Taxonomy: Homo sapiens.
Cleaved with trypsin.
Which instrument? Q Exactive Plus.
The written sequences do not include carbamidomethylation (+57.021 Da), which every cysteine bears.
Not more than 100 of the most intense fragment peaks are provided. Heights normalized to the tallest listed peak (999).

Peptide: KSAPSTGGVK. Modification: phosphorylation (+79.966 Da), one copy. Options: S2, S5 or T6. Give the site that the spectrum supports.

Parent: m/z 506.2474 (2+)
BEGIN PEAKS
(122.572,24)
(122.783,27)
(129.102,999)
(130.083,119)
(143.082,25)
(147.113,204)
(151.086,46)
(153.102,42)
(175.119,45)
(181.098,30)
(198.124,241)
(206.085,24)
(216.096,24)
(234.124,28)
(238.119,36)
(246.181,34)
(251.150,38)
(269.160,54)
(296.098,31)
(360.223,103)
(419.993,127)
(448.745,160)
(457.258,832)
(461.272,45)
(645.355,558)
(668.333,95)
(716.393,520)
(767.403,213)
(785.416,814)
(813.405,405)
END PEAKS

The fragment evidence, b2 at 296.098, y7 at 645.355 and y8 at 716.393, agrees with S2 but not with S5. What is seen for y5 at 461.272, y7 at 645.355 and y8 at 716.393 fits S2 and does not fit T6. The modified site is S2, giving KS[+79.9663]APSTGGVK.

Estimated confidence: 99%
Identified fragments:
- 129.102: y1-18
- 147.113: y1
- 198.124: b2-98
- 216.096: internal-TGG
- 246.181: y2
- 269.160: b3-98
- 296.098: b2
- 360.223: y4
- 457.258: precursor-98^2+
- 461.272: y5
- 645.355: y7
- 668.333: b8-98
- 716.393: y8
- 767.403: b9-98
- 785.416: y9-98